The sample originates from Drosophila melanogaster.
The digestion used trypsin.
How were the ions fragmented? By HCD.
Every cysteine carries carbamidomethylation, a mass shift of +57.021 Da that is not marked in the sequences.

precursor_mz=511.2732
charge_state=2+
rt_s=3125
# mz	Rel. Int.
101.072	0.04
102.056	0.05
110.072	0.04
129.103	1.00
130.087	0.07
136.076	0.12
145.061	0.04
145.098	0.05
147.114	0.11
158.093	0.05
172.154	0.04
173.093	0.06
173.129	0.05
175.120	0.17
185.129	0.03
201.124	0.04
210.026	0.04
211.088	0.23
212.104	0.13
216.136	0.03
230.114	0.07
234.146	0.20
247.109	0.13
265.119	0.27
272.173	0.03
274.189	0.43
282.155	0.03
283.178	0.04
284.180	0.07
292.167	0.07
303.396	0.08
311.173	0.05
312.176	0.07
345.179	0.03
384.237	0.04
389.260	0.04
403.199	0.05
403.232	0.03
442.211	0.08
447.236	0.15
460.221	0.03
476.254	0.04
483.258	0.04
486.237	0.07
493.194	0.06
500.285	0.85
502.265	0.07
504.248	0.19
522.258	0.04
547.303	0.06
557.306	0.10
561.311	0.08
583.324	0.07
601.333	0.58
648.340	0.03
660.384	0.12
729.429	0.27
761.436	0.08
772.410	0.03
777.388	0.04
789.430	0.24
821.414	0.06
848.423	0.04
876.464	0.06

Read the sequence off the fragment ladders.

The precursor appears at m/z 511.2732 with charge 2+; its neutral mass is 1020.532 Da.

y series, read from the C-terminus, starting from water plus a proton (19.018):
y1 175.120: +156.102 = R
y2 274.189: +99.069 = V
y3 403.232: +129.043 = E
y4 500.285: +97.053 = P
y5 601.333: +101.048 = T
y6 729.429: +128.096 = K
What remains between the final y ion and the whole peptide (MH+)? 292.11 = a gap consistent with E + Y

These steps get as far as <292.11>KTPEVR, leaving the gaps open.

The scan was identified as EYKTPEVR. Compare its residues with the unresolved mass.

292.11 Da is EY, whose residues add up to 292.106.
The whole peptide comes to 1020.524 Da, against 1020.532 measured.

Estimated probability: 99%
Peak annotations: 102.06 (a1) | 136.08 (imm(Y)) | 158.09 (y1-NH3) | 175.12 (y1) | 265.12 (a2) | 274.19 (y2) | 292.17 (y5-H2O²⁺) | 403.20 (b3-H2O) | 403.23 (y3) | 483.26 (y4-NH3) | 500.29 (y4) | 502.27 (precursor-H2O²⁺) | 504.25 (b4-H2O) | 522.26 (b4) | 583.32 (y5-H2O) | 601.33 (y5) | 729.43 (y6)
Further peaks fit a co-eluting peptide: RVQYLESK [z=2] - 147.11 (y1) | 234.15 (y2) | 384.24 (b3) | 547.30 (b4) | 660.38 (b5) | 789.43 (b6) | 876.46 (b7)